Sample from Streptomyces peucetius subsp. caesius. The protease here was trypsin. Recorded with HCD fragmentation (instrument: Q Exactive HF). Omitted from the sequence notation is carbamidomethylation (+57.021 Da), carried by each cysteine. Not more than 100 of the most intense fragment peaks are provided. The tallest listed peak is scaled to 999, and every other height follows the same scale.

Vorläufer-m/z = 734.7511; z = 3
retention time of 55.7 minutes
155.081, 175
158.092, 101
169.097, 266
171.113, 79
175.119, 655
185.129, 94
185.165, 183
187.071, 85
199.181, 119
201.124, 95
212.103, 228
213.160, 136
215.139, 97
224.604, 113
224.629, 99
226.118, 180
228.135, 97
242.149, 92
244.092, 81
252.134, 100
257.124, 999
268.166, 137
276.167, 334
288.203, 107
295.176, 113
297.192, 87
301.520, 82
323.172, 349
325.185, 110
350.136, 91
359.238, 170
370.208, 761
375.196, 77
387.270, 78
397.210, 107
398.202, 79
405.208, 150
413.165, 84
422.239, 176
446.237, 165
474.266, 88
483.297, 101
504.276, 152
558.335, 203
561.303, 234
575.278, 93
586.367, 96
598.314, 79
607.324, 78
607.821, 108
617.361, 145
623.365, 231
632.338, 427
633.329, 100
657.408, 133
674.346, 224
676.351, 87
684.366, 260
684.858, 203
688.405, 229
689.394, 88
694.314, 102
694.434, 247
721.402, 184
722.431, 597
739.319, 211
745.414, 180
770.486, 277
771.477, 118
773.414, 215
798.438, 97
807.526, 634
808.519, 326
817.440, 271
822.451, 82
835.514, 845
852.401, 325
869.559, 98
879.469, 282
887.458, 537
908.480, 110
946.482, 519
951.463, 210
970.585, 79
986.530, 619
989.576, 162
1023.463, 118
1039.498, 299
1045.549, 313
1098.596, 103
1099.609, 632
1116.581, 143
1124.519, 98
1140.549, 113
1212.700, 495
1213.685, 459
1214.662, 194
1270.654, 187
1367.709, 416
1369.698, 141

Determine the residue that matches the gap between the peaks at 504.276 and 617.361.
Gap 113.085: leucine or isoleucine (L/I), residue mass 113.084.

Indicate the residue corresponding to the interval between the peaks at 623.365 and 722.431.
For a gap of 99.066, the match is valine (V), with residue mass 99.068.

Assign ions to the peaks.
175.119 y1 +R, 276.167 y2 +T, 405.208 y3 +E, 504.276 y4 +V, 617.361 y5 +L, 688.405 y6 +A, 817.440 y7 +E, 946.482 y8 +E, 1045.549 y9 +V, 1116.581 y10 +A, 607.324 y11^2+ +P, 1270.654 y12 +G, 1367.709 y13 +P, 684.366 y13^2+, 623.365 b6, 722.431 b7 +V, 835.514 b8 +L, 989.576 b10 +PG, 158.092 y1-NH3, 598.314 y11-H2O^2+, 694.434 a7, 226.118 int PAG, 228.135 int AGV, 252.134 int PGP, 268.166 int LPG, 323.172 int PGPA, 325.185 int PAGV, 397.210 int PAVE, 422.239 int PGPAV, 607.821 y11^2+ isotope

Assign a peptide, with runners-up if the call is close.
QRIPAGVLPGPAVEEALVETR
Probability: 99%